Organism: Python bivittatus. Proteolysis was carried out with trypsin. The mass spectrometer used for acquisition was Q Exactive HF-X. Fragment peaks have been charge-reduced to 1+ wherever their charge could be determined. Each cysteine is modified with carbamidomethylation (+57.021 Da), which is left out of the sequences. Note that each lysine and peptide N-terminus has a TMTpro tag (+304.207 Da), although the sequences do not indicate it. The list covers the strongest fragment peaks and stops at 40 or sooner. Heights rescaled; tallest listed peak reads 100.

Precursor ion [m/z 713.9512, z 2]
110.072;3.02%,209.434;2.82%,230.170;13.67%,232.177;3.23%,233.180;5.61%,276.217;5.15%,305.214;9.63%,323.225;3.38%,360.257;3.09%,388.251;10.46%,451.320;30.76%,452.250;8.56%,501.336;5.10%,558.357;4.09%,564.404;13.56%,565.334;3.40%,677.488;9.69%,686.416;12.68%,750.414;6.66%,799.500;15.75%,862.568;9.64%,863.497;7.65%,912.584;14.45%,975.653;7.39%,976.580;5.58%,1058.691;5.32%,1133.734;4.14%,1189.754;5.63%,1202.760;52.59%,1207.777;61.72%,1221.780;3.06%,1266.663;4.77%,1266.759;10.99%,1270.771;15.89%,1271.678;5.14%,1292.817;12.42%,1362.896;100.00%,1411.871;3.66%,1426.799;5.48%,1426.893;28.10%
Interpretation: M(+15.99)LGQLIK (prob. 0.99)
Modified residues: oxidation on M1; Formula: C52[13C]14H117N11[15N]4O16S; Calculated monoisotopic mass: 1425.8875 Da; Precursor mass error: +0.3 ppm; Backbone bonds with an ion: 5 of 6; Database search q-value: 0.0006; From protein: Laminin subunit alpha-2 (LAMA2, A0A9F5ICV6); Residues: 1136-1142; Precursor neutral mass: 1425.888 Da; Order not fixed by the main ion series: G3-Q4
Peaks accounted for: 305.21 intact tag | 451.32 y1+ | 452.25 b1+ | 501.34 b2-CH4SO+ | 558.36 b3-CH4SO+ | 564.40 y2+ | 565.33 b2+ | 677.49 y3+ | 686.42 b4-CH4SO+ | 750.41 b4+ | 799.50 b5-CH4SO+ | 862.57 y5+ | 863.50 b5+ | 912.58 b6-CH4SO+ | 975.65 y6+ | 976.58 b6+ | 1426.89 p+